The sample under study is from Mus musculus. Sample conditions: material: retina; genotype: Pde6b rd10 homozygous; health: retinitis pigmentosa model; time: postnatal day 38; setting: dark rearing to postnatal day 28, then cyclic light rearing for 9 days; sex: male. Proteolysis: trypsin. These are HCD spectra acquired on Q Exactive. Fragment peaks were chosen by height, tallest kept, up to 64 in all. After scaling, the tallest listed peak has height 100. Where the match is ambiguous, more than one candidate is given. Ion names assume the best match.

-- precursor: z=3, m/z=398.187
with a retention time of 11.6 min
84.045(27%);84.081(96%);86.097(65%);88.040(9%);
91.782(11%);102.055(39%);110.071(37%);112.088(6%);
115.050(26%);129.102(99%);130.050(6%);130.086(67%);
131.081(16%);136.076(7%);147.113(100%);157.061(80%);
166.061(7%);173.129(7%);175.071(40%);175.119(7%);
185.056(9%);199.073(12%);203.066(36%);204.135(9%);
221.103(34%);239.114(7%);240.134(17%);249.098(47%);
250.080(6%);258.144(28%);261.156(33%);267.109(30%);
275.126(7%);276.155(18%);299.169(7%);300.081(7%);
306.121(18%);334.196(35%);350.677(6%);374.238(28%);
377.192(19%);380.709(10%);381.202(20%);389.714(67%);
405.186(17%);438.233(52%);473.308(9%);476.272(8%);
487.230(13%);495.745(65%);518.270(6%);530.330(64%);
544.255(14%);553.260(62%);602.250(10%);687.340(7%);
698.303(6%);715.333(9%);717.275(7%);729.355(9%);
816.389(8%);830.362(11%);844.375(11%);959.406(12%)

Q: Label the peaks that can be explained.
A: 84.045 (imm. E-H2O), 84.081 (imm. K-NH3), 86.097 (imm. L/I), 88.040 (imm. D), 102.055 (imm. E), 112.088 (imm. R-NH3), 129.102 (y1-H2O+), 130.086 (y1-NH3+), 147.113 (y1+), 175.071 (a2+), 185.056 (b2-H2O+), 203.066 (b2+), 258.144 (y2-H2O+), 276.155 (y2+), 300.081 (b3-H2O+), 438.233 (y7++), 476.272 (y4+), 487.230 (y8-NH3++), 495.745 (y8++), 544.255 (y9-H2O++), 553.260 (y9++), 717.275 (b6+)

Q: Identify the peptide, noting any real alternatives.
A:
1) SDDNRESLEK, near certain, 99%

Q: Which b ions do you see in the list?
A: b2 and b6.